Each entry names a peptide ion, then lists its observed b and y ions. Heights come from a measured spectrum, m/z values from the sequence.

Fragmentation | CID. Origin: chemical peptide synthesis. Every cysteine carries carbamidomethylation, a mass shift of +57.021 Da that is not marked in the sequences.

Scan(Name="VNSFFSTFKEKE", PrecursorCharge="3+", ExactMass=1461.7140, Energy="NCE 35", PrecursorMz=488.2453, peaks={214.119: (16, "b2"), 301.151: (3, "b3"), 391.208: (1, "y6^2"), 405.198: (1, "y3"), 434.724: (6, "y7^2"), 508.258: (27, "y8^2"), 533.293: (1, "y4"), 581.793: (15, "y9^2"), 625.309: (100, "y10^2"), 658.338: (3, "b11^2"), 680.361: (2, "y5"), 682.320: (57, "b6"), 868.441: (1, "y7")})

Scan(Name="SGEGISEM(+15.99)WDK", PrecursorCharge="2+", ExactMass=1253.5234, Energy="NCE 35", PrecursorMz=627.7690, peaks={262.140: (3, "y2"), 274.103: (5, "b3"), 331.125: (6, "b4"), 444.209: (20, "b5"), 448.219: (7, "y3"), 531.241: (3, "b6"), 555.742: (8, "y9^2"), 584.253: (4, "y10^2"), 595.254: (16, "y4"), 660.284: (2, "b7"), 724.297: (11, "y5"), 807.319: (3, "b8"), 811.329: (100, "y6"), 924.413: (8, "y7"), 981.435: (22, "y8"), 993.398: (4, "b9"), 1108.425: (7, "b10")})

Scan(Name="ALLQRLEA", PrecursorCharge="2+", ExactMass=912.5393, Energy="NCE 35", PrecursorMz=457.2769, peaks={185.128: (14, "b2"), 219.098: (4, "y2"), 298.213: (9, "b3"), 332.182: (2, "y3"), 348.232: (5, "b6^2"), 365.216: (33, "y6^2"), 412.753: (100, "b7^2"), 421.758: (4, "y7^2"), 426.271: (7, "b4"), 488.283: (9, "y4"), 582.372: (4, "b5"), 616.341: (19, "y5"), 695.456: (14, "b6"), 729.425: (32, "y6"), 824.499: (3, "b7")})

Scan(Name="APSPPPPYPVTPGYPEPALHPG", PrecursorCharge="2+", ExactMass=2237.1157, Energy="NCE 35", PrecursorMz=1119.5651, peaks={591.325: (5, "y6"), 807.404: (5, "b8"), 817.420: (6, "y8"), 846.425: (2, "y16^2"), 894.951: (11, "y17^2"), 943.478: (36, "y18^2"), 980.484: (1, "y9"), 992.004: (100, "y19^2"), 1003.525: (3, "b10"), 1033.523: (34, "b20^2"), 1035.520: (39, "y20^2"), 1037.505: (4, "y10"), 1084.047: (3, "y21^2"), 1104.572: (4, "b11"), 1134.558: (10, "y11"), 1235.605: (3, "y12"), 1421.710: (7, "b14"), 1431.727: (11, "y14"), 1647.805: (5, "b16"), 1691.843: (3, "y16"), 1788.896: (7, "y17"), 1885.948: (5, "y18"), 1928.979: (3, "b19")})

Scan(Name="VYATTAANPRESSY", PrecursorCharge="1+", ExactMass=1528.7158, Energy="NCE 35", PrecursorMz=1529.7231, peaks={641.289: (7, "y5"), 678.346: (7, "b7"), 738.342: (100, "y6"), 792.389: (10, "b8"), 852.385: (14, "y7"), 923.422: (21, "y8"), 994.459: (31, "y9"), 1045.542: (52, "b10"), 1095.506: (24, "y10"), 1174.585: (45, "b11"), 1196.554: (17, "y11"), 1261.617: (21, "b12"), 1267.591: (24, "y12"), 1348.649: (55, "b13"), 1430.655: (7, "y13")})

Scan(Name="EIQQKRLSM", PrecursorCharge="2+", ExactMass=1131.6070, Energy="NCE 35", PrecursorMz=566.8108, peaks={237.090: (13, "y2"), 371.193: (20, "b3"), 445.747: (27, "y7^2"), 448.769: (13, "b7^2"), 492.285: (60, "b8^2"), 502.289: (100, "y8^2"), 506.276: (60, "y4"), 634.370: (47, "y5"), 762.429: (47, "y6"), 783.447: (13, "b6"), 890.488: (33, "y7"), 983.563: (27, "b8")})

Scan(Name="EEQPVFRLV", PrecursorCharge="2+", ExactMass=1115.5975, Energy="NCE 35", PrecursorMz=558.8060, peaks={231.170: (6, "y2"), 259.092: (4, "b2"), 317.208: (3, "y5^2"), 365.734: (18, "y6^2"), 387.151: (90, "b3"), 429.763: (14, "y7^2"), 443.725: (2, "b7^2"), 484.204: (2, "b4"), 500.267: (22, "b8^2"), 534.340: (52, "y4"), 583.272: (3, "b5"), 633.408: (4, "y5"), 730.341: (100, "b6"), 858.520: (6, "y7"), 886.442: (3, "b7"), 999.526: (1, "b8")})

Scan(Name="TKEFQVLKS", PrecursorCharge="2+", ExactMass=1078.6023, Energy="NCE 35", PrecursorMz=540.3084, peaks={223.652: (2, "y4^2"), 230.150: (20, "b2"), 234.145: (15, "y2"), 347.229: (11, "y3"), 359.193: (18, "b3"), 361.216: (2, "y6^2"), 367.198: (4, "b6^2"), 423.740: (3, "b7^2"), 425.737: (12, "y7^2"), 446.297: (13, "y4"), 487.787: (27, "b8^2"), 489.785: (11, "y8^2"), 506.261: (14, "b4"), 574.356: (9, "y5"), 634.320: (13, "b5"), 721.424: (34, "y6"), 733.388: (29, "b6"), 846.472: (100, "b7"), 850.467: (89, "y7"), 974.567: (3, "b8"), 978.562: (1, "y8")})

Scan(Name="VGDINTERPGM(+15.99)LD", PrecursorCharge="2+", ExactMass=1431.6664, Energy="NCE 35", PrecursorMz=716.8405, peaks={247.129: (2, "y2"), 272.124: (13, "b3"), 385.208: (7, "b4"), 394.164: (1, "y3"), 499.251: (6, "b5"), 524.740: (1, "y9^2"), 548.238: (76, "y5"), 581.282: (4, "y10^2"), 593.780: (29, "b11^2"), 600.299: (6, "b6"), 638.796: (2, "y11^2"), 650.322: (50, "b12^2"), 667.306: (4, "y12^2"), 704.340: (27, "y6"), 729.341: (6, "b7"), 833.382: (27, "y7"), 885.442: (100, "b8"), 934.430: (34, "y8"), 1039.517: (1, "b10"), 1048.473: (53, "y9"), 1161.557: (5, "y10"), 1186.552: (4, "b11"), 1276.584: (1, "y11"), 1333.605: (1, "y12")})

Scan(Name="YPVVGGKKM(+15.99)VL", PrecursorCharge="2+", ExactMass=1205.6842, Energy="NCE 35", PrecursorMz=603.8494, peaks={231.170: (3, "y2"), 261.123: (20, "b2"), 360.192: (34, "b3"), 374.723: (4, "y7^2"), 378.206: (3, "y3"), 424.257: (3, "y8^2"), 459.260: (35, "b4"), 473.791: (15, "y9^2"), 488.768: (14, "b9^2"), 506.301: (41, "y4"), 516.282: (7, "b5"), 522.318: (66, "y10^2"), 538.302: (100, "b10^2"), 573.303: (7, "b6"), 634.396: (2, "y5"), 691.417: (13, "y6"), 701.398: (9, "b7"), 748.439: (72, "y7"), 829.493: (18, "b8"), 847.507: (53, "y8"), 946.575: (25, "y9"), 976.528: (4, "b9"), 1043.628: (1, "y10")})

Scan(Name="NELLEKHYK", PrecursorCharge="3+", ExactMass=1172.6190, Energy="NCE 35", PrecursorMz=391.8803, peaks={224.121: (4, "y3^2"), 244.093: (12, "b2"), 288.169: (5, "y4^2"), 310.176: (4, "y2"), 352.690: (2, "y5^2"), 357.177: (14, "b3"), 409.232: (21, "y6^2"), 447.235: (5, "y3"), 465.774: (100, "y7^2"), 470.261: (1, "b4"), 514.264: (10, "b8^2"), 530.295: (38, "y8^2")})

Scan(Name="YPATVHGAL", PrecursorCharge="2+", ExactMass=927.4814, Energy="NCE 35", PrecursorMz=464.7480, peaks={132.102: (1, "y1"), 203.139: (3, "y2"), 260.160: (4, "y3"), 261.123: (17, "b2"), 332.160: (6, "b3"), 334.690: (4, "y7^2"), 335.171: (3, "b6^2"), 363.682: (16, "b7^2"), 383.216: (100, "y8^2"), 397.219: (8, "y4"), 399.201: (91, "b8^2"), 433.208: (5, "b4"), 496.288: (4, "y5"), 532.277: (2, "b5"), 597.336: (11, "y6"), 668.373: (51, "y7"), 669.336: (28, "b6"), 726.357: (4, "b7"), 765.425: (19, "y8"), 797.394: (10, "b8")})